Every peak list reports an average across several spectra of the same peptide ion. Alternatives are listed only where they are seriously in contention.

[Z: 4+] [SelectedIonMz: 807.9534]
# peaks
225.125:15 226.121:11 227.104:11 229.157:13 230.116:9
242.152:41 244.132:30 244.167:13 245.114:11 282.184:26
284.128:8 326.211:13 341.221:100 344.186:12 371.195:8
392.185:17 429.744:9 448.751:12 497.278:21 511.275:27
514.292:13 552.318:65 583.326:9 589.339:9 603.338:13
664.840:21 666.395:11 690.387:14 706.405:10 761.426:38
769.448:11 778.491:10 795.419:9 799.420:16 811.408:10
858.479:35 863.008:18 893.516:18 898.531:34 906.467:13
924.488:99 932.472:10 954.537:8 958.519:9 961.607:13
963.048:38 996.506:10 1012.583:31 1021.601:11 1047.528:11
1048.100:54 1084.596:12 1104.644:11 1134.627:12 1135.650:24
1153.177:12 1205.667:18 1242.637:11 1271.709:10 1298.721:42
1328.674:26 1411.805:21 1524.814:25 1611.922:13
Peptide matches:
1. YN(+0.98)GKLIAYPIAVEALSLIYNKDLLPNPPK | 0.99
Mods: deamidation on N2 | Explained intensity: 61% | Species: Escherichia coli
Annotation:
  341.221 y3
  924.488 b8
  552.318 y5
  1048.100 y19(2+)
  1298.721 y11
  963.048 y17(2+)
  761.426 b7
  898.531 y16(2+)
  1012.583 y18(2+)
  244.132 int KD
  511.275 b9(2+)
  282.184 int PIA
  1135.650 y10
  1411.805 y12
  893.516 y8
  1205.667 b11
  863.008 y15(2+)
  690.387 b6
  603.338 b11(2+)
  1611.922 y14
  244.167 y2
  1153.177 y21(2+)
  1134.627 b10
  778.491 y7
  706.405 y12(2+)
  371.195 int AVEA
  954.537 y17-17(2+)

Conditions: Organism of origin: Escherichia coli. Ion dissociation was performed by HCD.